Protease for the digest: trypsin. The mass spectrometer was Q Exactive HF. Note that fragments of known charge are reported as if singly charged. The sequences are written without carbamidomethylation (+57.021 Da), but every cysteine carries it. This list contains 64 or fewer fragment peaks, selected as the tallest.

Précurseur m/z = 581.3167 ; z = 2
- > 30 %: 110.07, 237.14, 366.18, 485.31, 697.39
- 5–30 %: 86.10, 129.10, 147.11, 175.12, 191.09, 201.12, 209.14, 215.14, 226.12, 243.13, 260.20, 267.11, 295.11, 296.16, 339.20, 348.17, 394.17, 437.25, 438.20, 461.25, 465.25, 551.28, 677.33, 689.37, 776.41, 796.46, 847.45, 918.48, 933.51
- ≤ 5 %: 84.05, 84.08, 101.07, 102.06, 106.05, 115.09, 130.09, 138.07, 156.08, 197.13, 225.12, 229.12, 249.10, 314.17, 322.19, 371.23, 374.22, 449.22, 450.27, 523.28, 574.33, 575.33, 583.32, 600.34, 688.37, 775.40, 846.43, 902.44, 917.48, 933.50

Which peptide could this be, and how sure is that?
  VEHVPDPQIK | 99%

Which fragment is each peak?
imm E-H2O at 84.05, imm K-NH3 at 84.08, imm L/I at 86.10, imm Q at 101.07, imm E at 102.06, imm H at 110.07, y1-H2O at 129.10, y1-NH3 at 130.09, y1 at 147.11, int(VP) at 197.13, a2 at 201.12, int(HV-CO) at 209.14, int(PQ) at 226.12, b2 at 229.12, int(HV) at 237.14, int(EH-H2O) at 249.10, y2 at 260.20, int(EH) at 267.11, int(PQI) at 339.20, b3-H2O at 348.17, b3 at 366.18, y3-NH3 at 371.23, a4 at 437.25, int(PDPQ) at 438.20, int(HVPD) at 449.22, b4 at 465.25, y4 at 485.31, int(PDPQI) at 551.28, y5 at 600.34, b6 at 677.33, y6 at 697.39, y7 at 796.46, b8 at 902.44, y8 at 933.51